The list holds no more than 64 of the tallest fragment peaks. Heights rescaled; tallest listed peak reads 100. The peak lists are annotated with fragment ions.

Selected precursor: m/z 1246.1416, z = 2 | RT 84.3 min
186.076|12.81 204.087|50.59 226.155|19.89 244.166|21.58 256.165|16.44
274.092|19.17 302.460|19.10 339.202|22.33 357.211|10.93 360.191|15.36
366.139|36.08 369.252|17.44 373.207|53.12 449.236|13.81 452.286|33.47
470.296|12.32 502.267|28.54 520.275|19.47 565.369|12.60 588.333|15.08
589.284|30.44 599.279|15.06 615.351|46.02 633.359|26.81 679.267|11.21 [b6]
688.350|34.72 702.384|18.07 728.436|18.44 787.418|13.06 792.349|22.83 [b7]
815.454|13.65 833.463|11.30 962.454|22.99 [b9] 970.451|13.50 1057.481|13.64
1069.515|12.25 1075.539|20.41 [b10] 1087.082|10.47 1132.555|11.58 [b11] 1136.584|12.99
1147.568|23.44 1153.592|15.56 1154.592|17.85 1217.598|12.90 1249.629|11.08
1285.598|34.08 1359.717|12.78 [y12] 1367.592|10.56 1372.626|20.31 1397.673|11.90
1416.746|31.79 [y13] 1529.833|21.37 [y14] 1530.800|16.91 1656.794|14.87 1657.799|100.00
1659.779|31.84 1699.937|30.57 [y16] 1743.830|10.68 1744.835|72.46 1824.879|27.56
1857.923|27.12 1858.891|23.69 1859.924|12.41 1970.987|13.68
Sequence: GPEEEHLGILGPVIW(kyn)AEVGDTIR
How sure: 0.30
Observed mass: 2490.269 Da

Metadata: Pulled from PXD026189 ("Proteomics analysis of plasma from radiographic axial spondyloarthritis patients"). The sample analysed here came from Homo sapiens. Recorded for this sample: material: depleted plasma; time: baseline; treatment: none (pre-treatment); clinical group: axial spondyloarthritis, non-responder. The proteins had been digested by trypsin. Analysis was carried out on Q Exactive HF.